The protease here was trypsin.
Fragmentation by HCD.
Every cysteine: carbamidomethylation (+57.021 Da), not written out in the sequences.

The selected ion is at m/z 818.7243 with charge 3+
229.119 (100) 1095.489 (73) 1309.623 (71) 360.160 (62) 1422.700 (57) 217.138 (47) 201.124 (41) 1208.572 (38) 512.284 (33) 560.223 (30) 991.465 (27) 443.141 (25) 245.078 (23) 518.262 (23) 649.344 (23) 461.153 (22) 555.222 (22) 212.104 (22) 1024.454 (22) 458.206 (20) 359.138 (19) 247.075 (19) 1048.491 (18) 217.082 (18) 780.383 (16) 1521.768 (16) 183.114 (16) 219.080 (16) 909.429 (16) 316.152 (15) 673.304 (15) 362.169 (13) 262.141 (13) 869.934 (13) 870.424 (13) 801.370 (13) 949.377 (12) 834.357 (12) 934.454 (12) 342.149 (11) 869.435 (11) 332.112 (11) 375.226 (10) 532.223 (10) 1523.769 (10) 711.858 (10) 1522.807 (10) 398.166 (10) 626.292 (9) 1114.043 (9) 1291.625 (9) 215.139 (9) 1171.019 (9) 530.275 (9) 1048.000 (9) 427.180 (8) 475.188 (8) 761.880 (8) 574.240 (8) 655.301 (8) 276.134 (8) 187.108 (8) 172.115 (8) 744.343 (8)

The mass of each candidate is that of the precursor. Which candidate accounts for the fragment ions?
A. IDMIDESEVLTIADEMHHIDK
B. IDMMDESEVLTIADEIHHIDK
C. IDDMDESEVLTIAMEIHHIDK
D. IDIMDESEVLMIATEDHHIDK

The answer is IDMIDESEVLTIADEMHHIDK, option A.

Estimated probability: 0.99
Fragment ions: [(201.124, "a2"), (215.139, "int(LT)"), (217.082, "int(ES)"), (219.080, "int(DM-CO)"), (229.119, "b2"), (245.078, "int(DE)"), (247.075, "int(DM)"), (262.141, "y2"), (316.152, "int(SEV)"), (332.112, "int(DES)"), (342.149, "b3-H2O"), (360.160, "b3"), (375.226, "y3"), (461.153, "int(DESE)"), (475.188, "int(DMID)"), (512.284, "y4"), (649.344, "y5"), (711.858, "y12 2+"), (780.383, "y6"), (869.435, "y15 2+"), (869.934, "y15 2+ 13C"), (909.429, "y7"), (991.465, "y17 2+"), (1024.454, "y8"), (1048.000, "y18 2+"), (1095.489, "y9"), (1208.572, "y10"), (1291.625, "y11-H2O"), (1309.623, "y11"), (1422.700, "y12"), (1521.768, "y13")]